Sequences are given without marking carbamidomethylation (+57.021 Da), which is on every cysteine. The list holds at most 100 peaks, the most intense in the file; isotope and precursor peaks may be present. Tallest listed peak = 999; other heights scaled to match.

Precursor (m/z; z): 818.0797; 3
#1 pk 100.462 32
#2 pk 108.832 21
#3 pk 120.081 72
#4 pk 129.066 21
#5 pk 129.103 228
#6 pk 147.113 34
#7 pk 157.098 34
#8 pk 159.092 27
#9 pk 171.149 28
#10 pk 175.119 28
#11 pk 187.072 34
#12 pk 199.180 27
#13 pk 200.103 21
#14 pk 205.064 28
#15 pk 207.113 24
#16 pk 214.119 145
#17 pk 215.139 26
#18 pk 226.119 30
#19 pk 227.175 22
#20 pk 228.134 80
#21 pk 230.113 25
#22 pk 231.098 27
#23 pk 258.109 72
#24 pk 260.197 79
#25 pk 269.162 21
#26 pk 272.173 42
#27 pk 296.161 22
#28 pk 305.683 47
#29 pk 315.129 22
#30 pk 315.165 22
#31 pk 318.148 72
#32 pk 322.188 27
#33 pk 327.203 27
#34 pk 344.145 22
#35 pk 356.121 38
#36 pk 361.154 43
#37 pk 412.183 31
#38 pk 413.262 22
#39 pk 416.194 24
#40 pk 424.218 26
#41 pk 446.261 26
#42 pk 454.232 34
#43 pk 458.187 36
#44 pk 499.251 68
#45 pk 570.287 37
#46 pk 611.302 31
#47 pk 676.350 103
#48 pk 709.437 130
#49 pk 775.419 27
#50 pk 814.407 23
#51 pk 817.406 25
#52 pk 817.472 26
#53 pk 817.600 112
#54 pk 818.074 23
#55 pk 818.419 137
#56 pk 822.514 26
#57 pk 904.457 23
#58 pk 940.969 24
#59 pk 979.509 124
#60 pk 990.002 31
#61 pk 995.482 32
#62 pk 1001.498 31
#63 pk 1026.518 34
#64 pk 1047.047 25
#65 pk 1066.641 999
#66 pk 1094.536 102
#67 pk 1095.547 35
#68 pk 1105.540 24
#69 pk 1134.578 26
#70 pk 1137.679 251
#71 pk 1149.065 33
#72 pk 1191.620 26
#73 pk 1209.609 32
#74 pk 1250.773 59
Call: [Carbamyl]-LGM[Oxidation]IVDKIDADKDGFVTEGELK (0.85)
Chemical formula: C106H174N26O38S
Calculated mass: 2451.2203 Da
Bonds covered: 11 of 21
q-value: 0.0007
Protein match: Calumenin (Calu, Q6XLQ8)
Protein positions: 73-94
Neutral mass: 2451.217 Da
Order not fixed by the main ion series: V5-K12, G14-F15, T17-E18, G19-E20
Peak labels: imm(F) = 120.081, a1 = 129.103, y1 = 147.113, b1 = 157.098, b2 = 214.119, y2 = 260.197, internal-ADK = 315.165, internal-GM[Oxidation]I = 318.148, b3 = 361.154, y4 = 446.261, y6 = 676.350, y7 = 775.419, y9 = 979.509, y18 2+ = 990.002, b18-NH3 2+ = 995.482, y10 = 1094.536, y10 M+1 = 1095.547

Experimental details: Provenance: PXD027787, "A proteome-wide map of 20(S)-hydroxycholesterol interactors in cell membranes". Species: Mus musculus. Conditions of this sample: strain: NIH3T3; material: cell lysate; extract: biotinylated 20(S)-hydroxycholesterol probe pulldown. The peptides result from digestion with trypsin. Fragmentation was carried out by HCD.